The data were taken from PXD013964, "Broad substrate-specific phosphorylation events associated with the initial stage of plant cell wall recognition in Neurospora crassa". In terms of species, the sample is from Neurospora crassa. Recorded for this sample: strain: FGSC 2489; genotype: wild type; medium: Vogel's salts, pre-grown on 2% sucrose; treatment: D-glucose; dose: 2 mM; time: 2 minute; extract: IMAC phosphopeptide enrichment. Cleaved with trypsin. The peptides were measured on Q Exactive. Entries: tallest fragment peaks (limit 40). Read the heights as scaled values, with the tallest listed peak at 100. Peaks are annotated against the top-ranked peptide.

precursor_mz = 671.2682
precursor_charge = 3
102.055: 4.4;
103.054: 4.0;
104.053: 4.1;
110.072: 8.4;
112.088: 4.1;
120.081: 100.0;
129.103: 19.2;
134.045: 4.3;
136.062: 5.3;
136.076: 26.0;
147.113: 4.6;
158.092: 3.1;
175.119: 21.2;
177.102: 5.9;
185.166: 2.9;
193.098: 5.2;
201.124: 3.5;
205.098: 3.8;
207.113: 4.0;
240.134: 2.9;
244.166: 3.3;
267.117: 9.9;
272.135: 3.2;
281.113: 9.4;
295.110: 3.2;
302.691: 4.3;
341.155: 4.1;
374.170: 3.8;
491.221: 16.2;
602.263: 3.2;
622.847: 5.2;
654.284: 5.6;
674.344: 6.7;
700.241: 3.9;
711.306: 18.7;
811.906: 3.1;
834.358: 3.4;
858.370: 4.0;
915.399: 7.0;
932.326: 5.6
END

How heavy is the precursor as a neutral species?
It is 2010.783 Da, since (m/z − 1.00728) × 3 gives that value.

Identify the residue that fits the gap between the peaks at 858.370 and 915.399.
With a residue mass of 57.021, glycine (G) matches the gap of 57.029.

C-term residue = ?
R (arginine).

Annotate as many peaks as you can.
F immonium: 120.081
Y immonium: 136.076
y1: 175.119
y7: 711.306
y5: 491.221
y9: 915.399
internal GF-CO: 177.102
b8-H2O: 932.326
y6: 654.284
R-NH3 immonium: 112.088
b3-H3PO4: 341.155
y8: 858.370
b6: 700.241
internal GF: 205.098
b6-H3PO4: 602.263
b2: 272.135
y1-NH3: 158.092

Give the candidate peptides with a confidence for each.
{"RDS[Phospho]GFGYSFGFGYGGSDR": "90%"}

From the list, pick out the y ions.
y1, y5, y6, y7, y8 and y9.